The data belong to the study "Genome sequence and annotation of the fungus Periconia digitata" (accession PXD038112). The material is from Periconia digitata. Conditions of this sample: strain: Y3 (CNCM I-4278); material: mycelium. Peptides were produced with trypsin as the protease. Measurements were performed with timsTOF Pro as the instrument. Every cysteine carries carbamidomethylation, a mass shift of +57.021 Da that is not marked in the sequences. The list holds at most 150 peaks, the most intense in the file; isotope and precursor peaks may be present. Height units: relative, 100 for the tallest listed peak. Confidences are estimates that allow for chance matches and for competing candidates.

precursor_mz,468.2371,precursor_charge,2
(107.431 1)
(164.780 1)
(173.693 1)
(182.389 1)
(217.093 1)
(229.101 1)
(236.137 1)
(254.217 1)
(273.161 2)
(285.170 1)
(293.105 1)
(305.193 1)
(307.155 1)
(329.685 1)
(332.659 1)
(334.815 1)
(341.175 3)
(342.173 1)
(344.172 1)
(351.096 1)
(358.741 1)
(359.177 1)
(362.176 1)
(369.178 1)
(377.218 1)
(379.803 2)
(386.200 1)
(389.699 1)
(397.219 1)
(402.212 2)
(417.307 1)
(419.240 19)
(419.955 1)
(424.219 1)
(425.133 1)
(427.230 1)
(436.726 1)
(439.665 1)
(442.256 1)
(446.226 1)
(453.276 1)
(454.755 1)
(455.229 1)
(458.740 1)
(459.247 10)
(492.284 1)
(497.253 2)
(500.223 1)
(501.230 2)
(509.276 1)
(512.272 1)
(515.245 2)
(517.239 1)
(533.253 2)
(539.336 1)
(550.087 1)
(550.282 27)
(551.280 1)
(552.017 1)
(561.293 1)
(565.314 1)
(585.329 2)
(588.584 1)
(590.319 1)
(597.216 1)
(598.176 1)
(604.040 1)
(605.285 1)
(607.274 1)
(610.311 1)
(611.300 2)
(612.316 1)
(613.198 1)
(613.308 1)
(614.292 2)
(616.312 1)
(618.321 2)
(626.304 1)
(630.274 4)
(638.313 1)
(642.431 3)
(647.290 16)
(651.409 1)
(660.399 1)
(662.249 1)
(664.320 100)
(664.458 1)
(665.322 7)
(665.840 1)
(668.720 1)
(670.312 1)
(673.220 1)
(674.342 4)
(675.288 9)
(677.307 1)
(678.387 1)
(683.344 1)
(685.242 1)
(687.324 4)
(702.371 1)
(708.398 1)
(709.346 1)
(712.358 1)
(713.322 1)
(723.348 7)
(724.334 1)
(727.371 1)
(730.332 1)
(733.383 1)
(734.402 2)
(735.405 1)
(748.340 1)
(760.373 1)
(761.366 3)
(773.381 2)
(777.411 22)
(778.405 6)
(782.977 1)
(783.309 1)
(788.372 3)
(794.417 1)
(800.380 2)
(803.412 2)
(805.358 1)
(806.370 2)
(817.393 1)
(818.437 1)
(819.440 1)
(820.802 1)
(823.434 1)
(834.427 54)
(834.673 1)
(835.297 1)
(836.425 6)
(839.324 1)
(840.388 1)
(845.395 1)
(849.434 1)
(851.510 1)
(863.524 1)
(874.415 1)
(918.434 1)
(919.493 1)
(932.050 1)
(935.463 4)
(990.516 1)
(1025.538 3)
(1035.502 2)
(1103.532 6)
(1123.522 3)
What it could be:
- TGLNMLMR, probability 99%
PTMs: none
Molecular formula: C38H70N12O11S2
Bonds covered: 6 of 7
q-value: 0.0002
Source protein: NAD(P)-binding protein (PDIGIT_LOCUS453, A0A9W4U236)
Residues: 186-193
Precursor neutral mass: 934.460 Da
Order not fixed by the main ion series: L6-M7
Peak annotations: 332.659 (y5^2+), 369.178 (b4-NH3), 386.200 (b4), 402.212 (y3-NH3), 419.240 (y3), 500.223 (b5-NH3), 517.239 (b5), 533.253 (y4-NH3), 550.282 (y4), 551.280 (y4 M+1), 612.316 (b6-H2O), 613.308 (b6-NH3), 647.290 (y5-NH3), 664.320 (y5), 665.322 (y5 M+1), 760.373 (y6-NH3), 761.366 (b7), 777.411 (y6), 817.393 (y7-NH3), 834.427 (y7)